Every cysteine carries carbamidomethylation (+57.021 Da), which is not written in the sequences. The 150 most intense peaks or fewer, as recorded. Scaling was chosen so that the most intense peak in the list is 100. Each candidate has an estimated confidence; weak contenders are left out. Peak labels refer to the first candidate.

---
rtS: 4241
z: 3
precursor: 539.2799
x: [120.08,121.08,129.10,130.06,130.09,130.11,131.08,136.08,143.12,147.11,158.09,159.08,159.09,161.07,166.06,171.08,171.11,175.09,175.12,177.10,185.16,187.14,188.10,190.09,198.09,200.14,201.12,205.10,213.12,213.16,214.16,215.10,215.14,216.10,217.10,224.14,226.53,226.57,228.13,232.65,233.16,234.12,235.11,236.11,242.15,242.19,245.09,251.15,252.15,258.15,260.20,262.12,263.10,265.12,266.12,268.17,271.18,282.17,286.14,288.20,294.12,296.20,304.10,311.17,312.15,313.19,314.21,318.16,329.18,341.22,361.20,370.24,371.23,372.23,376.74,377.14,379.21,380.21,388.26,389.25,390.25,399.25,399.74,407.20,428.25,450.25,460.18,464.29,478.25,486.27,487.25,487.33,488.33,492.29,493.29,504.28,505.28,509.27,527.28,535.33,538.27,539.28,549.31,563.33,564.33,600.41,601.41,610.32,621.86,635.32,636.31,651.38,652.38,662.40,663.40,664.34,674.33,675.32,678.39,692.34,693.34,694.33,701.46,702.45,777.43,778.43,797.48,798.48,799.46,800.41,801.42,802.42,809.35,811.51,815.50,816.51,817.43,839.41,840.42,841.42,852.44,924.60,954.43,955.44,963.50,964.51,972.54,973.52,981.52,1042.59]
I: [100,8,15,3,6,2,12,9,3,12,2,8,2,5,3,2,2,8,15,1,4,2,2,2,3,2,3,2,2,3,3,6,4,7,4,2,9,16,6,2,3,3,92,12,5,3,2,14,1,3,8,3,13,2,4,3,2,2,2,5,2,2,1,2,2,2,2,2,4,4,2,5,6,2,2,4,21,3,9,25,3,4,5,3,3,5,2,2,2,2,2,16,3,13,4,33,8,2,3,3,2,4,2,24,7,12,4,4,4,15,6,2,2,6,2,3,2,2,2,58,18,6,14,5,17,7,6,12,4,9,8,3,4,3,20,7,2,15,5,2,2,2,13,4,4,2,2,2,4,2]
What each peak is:
ion	m/z
y1	175.12
y2	288.20
y3	389.25
y4	504.28
y5	635.32
y5++	318.16
y6	692.34
y7	839.41
y8	954.43
b2	251.15
b3	379.21
b4	492.29
b5	563.33
b5++	282.17
b6	662.40
b7	777.43
b9	981.52
y1-NH3	158.09
y2-NH3	271.18
y4-H2O	486.27
y4-NH3	487.25
y6-H2O	674.33
b3-H2O	361.20
b9-H2O	963.50
a5	535.33
AV-CO internal	143.12
AV internal	171.11
FG-CO internal	177.10
TL-CO internal	187.14
FG internal	205.10
QL-CO internal	214.16
VD internal	215.10
TL internal	215.14
QL internal	242.15
HQ internal	266.12
GMD internal	304.10
QLA internal	313.19
HQLA internal	450.25
imm. F	120.08
imm. F iso1	121.08
b2 iso1	252.15
b3 iso1	380.21
y3 iso1	390.25
b4 iso1	493.29
y4 iso1	505.28
b5 iso1	564.33
b6 iso1	663.40
y6 iso1	693.34
b7 iso1	778.43
y7 iso1	840.42
y7 iso2	841.42
y8 iso1	955.44
b9-H2O iso1	964.51
Best match: IHQLAVDFGMDTLR
Reliability: confident, 99%
Modified residues: none
Formula: C71H114N20O21S
Precursor error: -0.6 ppm
Share of listed intensity explained: 49%
Bond coverage: 12 of 13
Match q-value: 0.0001
Order taken from the database: I1-H2
Likely also present: DFNTLVQIK, 2+, precursor 539.30. Ions: y1 147.11, y2 260.20, b2 263.10, b3 377.14, y3 388.26, y4 487.33, y5 600.41, y6 701.46, y7 815.50

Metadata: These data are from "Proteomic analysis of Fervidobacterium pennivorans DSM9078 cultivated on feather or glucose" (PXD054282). The analysed material came from Fervidobacterium pennivorans DSM 9078. Conditions of this sample: strain: DSM 9078; genome: CP003260. For digestion, trypsin was used. Data acquired on Orbitrap Exploris 480.